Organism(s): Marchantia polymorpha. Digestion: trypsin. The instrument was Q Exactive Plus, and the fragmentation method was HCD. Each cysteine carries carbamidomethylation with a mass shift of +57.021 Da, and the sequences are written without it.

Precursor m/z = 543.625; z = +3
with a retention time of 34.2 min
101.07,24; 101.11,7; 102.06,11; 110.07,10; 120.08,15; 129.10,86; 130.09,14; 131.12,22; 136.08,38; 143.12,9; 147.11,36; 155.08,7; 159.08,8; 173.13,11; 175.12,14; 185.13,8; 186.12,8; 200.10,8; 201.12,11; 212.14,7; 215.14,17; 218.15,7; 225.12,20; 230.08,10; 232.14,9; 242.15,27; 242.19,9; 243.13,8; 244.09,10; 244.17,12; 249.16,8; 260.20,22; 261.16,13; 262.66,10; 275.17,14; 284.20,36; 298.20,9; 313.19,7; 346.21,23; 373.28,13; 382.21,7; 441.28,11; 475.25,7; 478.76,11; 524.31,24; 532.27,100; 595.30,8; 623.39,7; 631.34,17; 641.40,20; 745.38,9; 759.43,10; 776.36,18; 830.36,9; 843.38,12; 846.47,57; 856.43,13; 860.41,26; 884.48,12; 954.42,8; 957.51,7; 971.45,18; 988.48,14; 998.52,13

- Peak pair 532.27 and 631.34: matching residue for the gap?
  The two peaks differ by 99.07; this matches valine (V), residue mass 99.07.

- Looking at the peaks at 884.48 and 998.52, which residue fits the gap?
  The gap comes to 114.04. The residue that fits is asparagine (N), residue mass 114.04.

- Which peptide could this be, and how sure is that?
  KIAQTVQDNVGEAGAK (confidence 0.99)

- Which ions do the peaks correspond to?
  Q immonium 101.07
a1 101.11
E immonium 102.06
y1-H2O 129.10
y1-NH3 130.09
y1 147.11
int AGA 200.10
y2-NH3 201.12
b4-H2O^2 212.14
y2 218.15
b2 242.19
b5-H2O^2 262.66
y3 275.17
int IAQ 313.19
y4 346.21
b4 441.28
y5 475.25
b5-H2O 524.31
y6 532.27
b6-H2O 623.39
y7 631.34
b6 641.40
y8 745.38
y9-NH3 843.38
y9 860.41
b8 884.48
y10-NH3 971.45
y10 988.48
b9 998.52

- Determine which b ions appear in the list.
  b2, b4, b6, b8 and b9.

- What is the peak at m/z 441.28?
  The ion at m/z 441.28 is b4, corresponding to the first 4 residues (KIAQ), charge 1+.